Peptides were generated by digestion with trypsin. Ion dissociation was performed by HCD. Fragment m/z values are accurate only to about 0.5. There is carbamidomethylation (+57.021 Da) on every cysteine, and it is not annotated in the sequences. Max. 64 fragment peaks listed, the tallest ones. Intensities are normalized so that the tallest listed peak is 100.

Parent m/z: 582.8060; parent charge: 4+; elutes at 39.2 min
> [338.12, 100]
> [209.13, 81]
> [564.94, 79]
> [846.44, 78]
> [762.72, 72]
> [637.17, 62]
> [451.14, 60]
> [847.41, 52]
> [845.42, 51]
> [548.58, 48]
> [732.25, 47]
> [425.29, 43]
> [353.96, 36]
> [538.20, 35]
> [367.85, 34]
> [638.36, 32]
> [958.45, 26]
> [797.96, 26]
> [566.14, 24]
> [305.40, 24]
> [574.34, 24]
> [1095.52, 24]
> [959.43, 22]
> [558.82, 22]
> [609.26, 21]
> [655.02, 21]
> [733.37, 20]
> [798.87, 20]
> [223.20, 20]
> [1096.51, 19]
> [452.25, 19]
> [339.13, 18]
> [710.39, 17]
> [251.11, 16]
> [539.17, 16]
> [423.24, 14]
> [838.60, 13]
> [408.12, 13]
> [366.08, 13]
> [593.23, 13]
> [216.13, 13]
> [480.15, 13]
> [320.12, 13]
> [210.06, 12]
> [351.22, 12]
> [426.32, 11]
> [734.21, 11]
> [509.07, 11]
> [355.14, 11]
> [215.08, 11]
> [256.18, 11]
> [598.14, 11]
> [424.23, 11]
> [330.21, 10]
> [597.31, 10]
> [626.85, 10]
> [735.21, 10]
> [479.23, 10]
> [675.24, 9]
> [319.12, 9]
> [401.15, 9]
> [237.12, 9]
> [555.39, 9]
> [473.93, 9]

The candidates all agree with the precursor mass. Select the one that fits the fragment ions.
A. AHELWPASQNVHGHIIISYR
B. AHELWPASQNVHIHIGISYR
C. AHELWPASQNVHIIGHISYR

C, AHELWPASQNVHIIGHISYR.

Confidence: 99%
Ion assignments:
* 425.29 = y3
* 538.20 = y4
* 675.24 = y5
* 732.25 = y6
* 845.42 = y7
* 958.45 = y8
* 1095.52 = y9
* 655.02 = y11++
* 762.72 = y13++
* 797.96 = y14++
* 846.44 = y15++
* 564.94 = y15+++
* 626.85 = y16+++
* 209.13 = b2
* 451.14 = b4
* 637.17 = b5
* 319.12 = b5++
* 367.85 = b6++
* 408.12 = y3-NH3
* 320.12 = y2-H2O or b3-H2O
* 338.12 = y2 or b3
* 423.24 = y7++ or a4
* 558.82 = b10-H2O++ or y15-H2O+++
* 426.32 = y3 isotope
* 452.25 = b4 isotope
* 539.17 = y4 isotope
* 638.36 = b5 isotope
* 733.37 = y6 isotope
* 1096.51 = y9 isotope